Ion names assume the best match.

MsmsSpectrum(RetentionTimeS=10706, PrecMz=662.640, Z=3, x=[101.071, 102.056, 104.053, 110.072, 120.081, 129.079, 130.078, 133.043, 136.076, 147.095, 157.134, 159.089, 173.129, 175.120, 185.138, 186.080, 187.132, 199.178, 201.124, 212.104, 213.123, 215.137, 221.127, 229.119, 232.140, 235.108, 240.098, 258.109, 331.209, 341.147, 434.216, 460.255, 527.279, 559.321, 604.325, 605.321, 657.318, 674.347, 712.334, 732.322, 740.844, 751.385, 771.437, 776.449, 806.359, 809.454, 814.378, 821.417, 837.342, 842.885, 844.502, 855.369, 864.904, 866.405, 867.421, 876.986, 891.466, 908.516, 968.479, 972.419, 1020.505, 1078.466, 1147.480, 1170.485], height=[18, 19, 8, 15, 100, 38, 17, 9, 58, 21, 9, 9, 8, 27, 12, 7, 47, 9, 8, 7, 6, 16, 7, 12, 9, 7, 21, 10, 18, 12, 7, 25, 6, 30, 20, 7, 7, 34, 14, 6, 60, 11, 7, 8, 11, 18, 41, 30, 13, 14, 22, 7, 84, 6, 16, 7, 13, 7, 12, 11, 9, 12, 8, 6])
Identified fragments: no assignments
Candidates, best first: unknown

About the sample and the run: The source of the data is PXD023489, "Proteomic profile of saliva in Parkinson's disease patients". Species: Homo sapiens. Proteins were cut into peptides with trypsin. The mass spectrometer used for acquisition was Q Exactive.